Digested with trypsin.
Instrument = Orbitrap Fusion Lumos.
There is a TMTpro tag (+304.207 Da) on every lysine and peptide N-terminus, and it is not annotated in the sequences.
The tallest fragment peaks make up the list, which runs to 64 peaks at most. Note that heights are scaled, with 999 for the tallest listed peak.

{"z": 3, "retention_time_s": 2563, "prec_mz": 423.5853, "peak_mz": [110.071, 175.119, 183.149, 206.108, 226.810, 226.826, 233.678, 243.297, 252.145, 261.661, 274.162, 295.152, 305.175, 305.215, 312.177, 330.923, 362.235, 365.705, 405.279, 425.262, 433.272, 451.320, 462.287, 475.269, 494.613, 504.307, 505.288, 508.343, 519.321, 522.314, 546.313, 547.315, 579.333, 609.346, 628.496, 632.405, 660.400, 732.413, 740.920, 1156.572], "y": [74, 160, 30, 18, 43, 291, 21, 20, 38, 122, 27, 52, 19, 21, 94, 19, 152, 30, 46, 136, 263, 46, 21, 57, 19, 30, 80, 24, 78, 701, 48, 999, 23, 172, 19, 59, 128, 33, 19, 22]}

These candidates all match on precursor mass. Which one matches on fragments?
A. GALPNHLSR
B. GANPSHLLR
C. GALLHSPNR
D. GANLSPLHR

Final answer: D, GANLSPLHR.

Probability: 0.99
Identified fragments: 547.315 b3+, 522.314 y4+, 433.272 b2+, 609.346 y5+, 175.119 y1+, 362.235 b1+, 425.262 y3+, 660.400 b4+, 261.661 y4++, 312.177 y2+, 505.288 y4-NH3+, 519.321 a3+, 110.071 imm(H), 632.405 a4+, 295.152 y2-NH3+, 405.279 a2+, 504.307 y4-H2O+, 305.215 cleaved tag, 305.175 y5++